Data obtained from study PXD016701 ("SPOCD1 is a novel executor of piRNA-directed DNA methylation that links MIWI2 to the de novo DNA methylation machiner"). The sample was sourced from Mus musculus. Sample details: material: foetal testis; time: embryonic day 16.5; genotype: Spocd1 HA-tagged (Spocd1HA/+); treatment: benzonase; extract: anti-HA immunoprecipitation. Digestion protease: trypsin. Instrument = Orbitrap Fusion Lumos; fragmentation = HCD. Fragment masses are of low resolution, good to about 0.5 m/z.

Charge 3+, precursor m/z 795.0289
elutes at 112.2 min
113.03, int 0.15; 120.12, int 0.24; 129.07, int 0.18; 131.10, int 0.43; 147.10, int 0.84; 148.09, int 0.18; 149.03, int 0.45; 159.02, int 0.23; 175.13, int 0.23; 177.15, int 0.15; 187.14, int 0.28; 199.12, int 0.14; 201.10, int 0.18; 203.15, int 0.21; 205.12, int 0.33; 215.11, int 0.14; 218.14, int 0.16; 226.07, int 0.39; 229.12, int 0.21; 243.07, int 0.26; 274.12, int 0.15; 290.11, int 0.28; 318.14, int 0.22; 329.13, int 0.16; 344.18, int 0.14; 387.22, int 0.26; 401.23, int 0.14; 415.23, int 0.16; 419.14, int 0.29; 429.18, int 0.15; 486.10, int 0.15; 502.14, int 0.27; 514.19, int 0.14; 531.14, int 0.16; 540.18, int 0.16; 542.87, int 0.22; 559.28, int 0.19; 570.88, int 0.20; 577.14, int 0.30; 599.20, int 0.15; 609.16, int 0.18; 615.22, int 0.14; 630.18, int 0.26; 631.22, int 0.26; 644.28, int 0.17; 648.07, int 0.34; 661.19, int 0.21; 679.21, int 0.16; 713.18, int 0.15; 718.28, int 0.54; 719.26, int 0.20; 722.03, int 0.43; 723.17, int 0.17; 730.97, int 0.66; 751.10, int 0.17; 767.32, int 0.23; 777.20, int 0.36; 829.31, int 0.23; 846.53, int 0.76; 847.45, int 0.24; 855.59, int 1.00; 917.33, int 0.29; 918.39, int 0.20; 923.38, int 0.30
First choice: WMTIEFDPQC[Carbamidomethyl]GTAQSEDVIR (near certain, 99%)
Modifications: carbamidomethylation on C10 | Elemental formula: C102H155N27O35S2 | Error: +1.2 ppm | Backbone bonds with an ion: 10 of 19 | Protein match: E3 ubiquitin-protein ligase MYCBP2 (Mycbp2, Q7TPH6) | Position in protein: 2044-2063 | Organism: Mus musculus | Neutral mass: 2382.065 Da | Stretches of unproven order: W1-M2, I4-E5, F6-D7, P8-T12, S15-E16, V18-I19
Assigned peaks:
mz,ion
175.13,y1
387.22,y3
502.14,y4
718.28,y6
846.53,y7
917.33,y8
730.97,y13++
318.14,b2
419.14,b3
661.19,b5
923.38,b7
829.31,y7-NH3
514.19,b4-H2O
290.11,a2
120.12,imm. F
159.02,imm. W
719.26,y6 M+1
847.45,y7 M+1
918.39,y8 M+1